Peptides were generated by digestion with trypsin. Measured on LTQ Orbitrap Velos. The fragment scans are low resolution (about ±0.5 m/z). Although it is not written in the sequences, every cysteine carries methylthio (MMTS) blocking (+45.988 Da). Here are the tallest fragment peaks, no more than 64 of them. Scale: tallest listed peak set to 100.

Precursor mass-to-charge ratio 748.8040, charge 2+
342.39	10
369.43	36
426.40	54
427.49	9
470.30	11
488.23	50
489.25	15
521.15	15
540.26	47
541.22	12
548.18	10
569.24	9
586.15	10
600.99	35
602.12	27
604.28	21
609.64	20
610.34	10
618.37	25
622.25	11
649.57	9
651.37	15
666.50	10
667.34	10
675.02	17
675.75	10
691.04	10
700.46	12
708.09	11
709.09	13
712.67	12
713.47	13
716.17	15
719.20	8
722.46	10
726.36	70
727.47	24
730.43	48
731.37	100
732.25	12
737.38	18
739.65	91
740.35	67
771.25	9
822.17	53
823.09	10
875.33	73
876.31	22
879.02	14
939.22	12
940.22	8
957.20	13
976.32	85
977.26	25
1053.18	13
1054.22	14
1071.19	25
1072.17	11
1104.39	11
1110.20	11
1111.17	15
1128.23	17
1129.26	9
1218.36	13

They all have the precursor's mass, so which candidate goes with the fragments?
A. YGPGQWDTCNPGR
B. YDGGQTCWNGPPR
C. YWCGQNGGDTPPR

Result: B, YDGGQTCWNGPPR. Totals of matched b and y ions: 2 for A, 17 for B and 4 for C.

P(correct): 0.99
Fragment ions: 739.65 [precursor-H2O²⁺]; 976.32 [y8]; 875.33 [y7]; 726.36 [y6]; 426.40 [y4]; 540.26 [y5]; 369.43 [y3]; 1071.19 [b9]; 977.26 [y8 isotope]; 727.47 [y6 isotope]; 876.31 [y7 isotope]; 604.28 [b6-H2O]; 1128.23 [b10]; 521.15 [b5]; 1054.22 [b9-NH3]; 957.20 [b8]; 1218.36 [y11]; 541.22 [y5 isotope]; 939.22 [b8-H2O]; 1072.17 [b9 isotope]; 1104.39 [y9]; 622.25 [b6]; 667.34 [y12²⁺]; 771.25 [b7]; 427.49 [y4 isotope]; 1129.26 [b10 isotope]; 940.22 [b8-H2O isotope]